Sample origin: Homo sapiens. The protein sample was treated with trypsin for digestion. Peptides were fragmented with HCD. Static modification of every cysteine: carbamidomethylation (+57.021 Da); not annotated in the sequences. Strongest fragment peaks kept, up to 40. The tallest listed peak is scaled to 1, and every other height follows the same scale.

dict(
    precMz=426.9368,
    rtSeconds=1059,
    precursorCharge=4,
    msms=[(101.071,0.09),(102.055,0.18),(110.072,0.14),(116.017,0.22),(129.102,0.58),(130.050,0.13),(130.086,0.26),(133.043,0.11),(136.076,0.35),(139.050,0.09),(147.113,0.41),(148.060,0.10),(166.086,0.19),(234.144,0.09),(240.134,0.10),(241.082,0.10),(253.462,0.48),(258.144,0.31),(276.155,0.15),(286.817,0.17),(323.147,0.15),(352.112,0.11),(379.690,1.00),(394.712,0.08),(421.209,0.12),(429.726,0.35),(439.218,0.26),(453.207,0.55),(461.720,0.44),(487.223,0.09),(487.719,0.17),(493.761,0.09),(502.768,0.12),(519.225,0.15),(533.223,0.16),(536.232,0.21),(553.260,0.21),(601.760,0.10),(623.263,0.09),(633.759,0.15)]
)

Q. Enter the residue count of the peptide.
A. 13 amino acid residues.

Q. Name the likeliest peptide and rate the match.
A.
* LGRRCDM[+15.9949]CSNYEK - confident

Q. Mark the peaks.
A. y1 = 147.11, y2 = 276.16, y3 = 439.22, y4 = 553.26, b6²⁺ = 379.69, b6³⁺ = 253.46, b7²⁺ = 453.21, b8²⁺ = 533.22, b10²⁺ = 633.76, y1-H2O = 129.10, y1-NH3 = 130.09, y2-H2O = 258.14, y3-H2O = 421.21, y4-NH3 = 536.23, y5-NH3 = 623.26, immonium E = 102.06, immonium C(cam) = 133.04, immonium Y = 136.08